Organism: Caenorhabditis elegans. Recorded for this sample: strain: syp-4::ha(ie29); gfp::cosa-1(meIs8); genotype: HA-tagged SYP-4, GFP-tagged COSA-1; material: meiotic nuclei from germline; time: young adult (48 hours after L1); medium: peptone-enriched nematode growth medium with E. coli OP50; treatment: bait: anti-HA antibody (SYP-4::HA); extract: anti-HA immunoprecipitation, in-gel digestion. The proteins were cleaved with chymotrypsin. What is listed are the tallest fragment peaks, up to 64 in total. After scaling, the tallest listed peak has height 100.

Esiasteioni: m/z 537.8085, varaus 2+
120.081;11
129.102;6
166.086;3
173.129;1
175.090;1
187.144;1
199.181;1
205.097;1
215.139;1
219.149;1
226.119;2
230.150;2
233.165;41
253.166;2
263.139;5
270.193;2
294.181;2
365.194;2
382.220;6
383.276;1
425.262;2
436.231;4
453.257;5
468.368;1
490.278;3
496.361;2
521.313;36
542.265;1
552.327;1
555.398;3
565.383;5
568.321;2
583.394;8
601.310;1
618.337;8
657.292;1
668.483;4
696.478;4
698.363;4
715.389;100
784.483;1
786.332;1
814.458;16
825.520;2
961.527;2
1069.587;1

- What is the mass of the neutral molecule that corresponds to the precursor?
  The calculation (m/z − 1.00728) × 2 returns 1073.602 Da.

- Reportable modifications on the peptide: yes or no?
  No, nothing to report.

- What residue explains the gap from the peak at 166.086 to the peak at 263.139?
  Delta = 97.053; match: proline (P) (residue mass 97.053).

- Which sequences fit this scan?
  LFVPQRAPF
Probability correct: 99%

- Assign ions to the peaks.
  120.08 (Imm-F) | 166.09 (y1) | 226.12 (int PQ) | 233.17 (a2) | 263.14 (y2) | 382.22 (int PQR) | 453.26 (int PQRA) | 490.28 (y4) | 601.31 (y5-NH3) | 618.34 (y5) | 698.36 (y6-NH3) | 715.39 (y6) | 814.46 (y7) | 961.53 (y8)

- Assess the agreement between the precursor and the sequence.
  The calculated m/z comes out at 537.8084, for an error of +0.2 ppm.

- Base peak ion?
  m/z 715.389 is labelled y6, which refers to the last 6 residues (PQRAPF), charge 1+.

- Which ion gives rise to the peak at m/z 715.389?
  It is y6 at m/z 715.389: the last 6 residues (PQRAPF), charge 1+.

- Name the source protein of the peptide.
  Heat shock protein 90 (hsp-90, Q18688), residues 312 to 320.